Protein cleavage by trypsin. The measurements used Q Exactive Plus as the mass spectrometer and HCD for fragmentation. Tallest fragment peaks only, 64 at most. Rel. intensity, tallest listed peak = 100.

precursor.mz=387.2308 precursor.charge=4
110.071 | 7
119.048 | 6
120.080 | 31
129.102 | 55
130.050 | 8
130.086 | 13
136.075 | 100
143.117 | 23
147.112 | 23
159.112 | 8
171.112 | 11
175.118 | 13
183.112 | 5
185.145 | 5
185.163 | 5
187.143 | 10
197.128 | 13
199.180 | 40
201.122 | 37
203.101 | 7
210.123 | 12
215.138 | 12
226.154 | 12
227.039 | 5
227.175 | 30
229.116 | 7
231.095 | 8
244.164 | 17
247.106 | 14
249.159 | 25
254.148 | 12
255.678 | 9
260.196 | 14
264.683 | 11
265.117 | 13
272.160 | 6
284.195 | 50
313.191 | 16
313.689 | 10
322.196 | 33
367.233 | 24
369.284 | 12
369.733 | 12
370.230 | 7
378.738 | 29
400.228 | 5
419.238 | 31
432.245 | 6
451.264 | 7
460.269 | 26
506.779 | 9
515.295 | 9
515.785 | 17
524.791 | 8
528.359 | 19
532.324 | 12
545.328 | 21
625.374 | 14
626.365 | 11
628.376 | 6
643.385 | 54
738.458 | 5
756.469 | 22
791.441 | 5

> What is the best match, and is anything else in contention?
ILGLTEYLDRKPK
Confidence: 0.99

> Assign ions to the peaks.
imm Y	136.075
y1-H2O	129.102
y5	643.385
b3	284.195
a2	199.180
LD-CO internal	201.122
y5^2	322.196
b2	227.175
y6^2	378.738
y7^2	460.269
LG-CO internal	143.117
y1	147.112
y6	756.469
y4	528.359
y2	244.164
y8-H2O^2	515.785
y5-H2O^2	313.191
y5-H2O	625.374
y1-NH3	130.086
LT-H2O internal	197.128
LT internal	215.138
GLT-H2O internal	254.148
y6-H2O^2	369.733
y2-H2O	226.154
y4^2	264.683
y5-NH3	626.365
LG internal	171.112
LT-CO internal	187.143
y8^2	524.791
TE internal	231.095
LD internal	229.116
y7-H2O^2	451.264
TE-CO internal	203.101
GLT internal	272.160
y6-H2O	738.458
DRK internal	400.228

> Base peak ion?
m/z 136.075 represents imm Y, namely the immonium ion of tyrosine.

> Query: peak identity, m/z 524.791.
The m/z 524.791 peak is y8^2, meaning the last 8 residues (EYLDRKPK), charge 2+.

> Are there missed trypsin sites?
The count is 1, after R10.